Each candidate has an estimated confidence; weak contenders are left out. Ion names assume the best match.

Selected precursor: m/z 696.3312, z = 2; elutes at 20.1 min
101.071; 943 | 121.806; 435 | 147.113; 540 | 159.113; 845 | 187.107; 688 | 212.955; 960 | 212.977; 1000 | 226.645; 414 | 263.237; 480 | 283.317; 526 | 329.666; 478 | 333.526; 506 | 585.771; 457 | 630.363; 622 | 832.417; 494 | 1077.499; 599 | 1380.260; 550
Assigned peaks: y1 147.113, y5 630.363, y7 832.417, y9 1077.499, b2 187.107, a2 159.113, imm Q 101.071
Peptide: SVQMNSDQQNIK
Estimated confidence: probable, 90%
Chemical formula: C55H94N18O22S | Monoisotopic mass: 1390.6511 Da | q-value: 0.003 | From protein: Angiopoietin-1 receptor (TEK, Q06807) | Residues: 582-593 | Taxon: Bos taurus | Order taken from the database: S1-V2, M4-N5, S6-D7, Q8-I11

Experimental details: The sample analysed here came from Bos taurus. Conditions of this sample: strain: German Holstein; material: kidney cortex and medulla; medium: total mixed ration, 15% crude protein. Protease: trypsin. The instrument in this experiment was Q Exactive HF.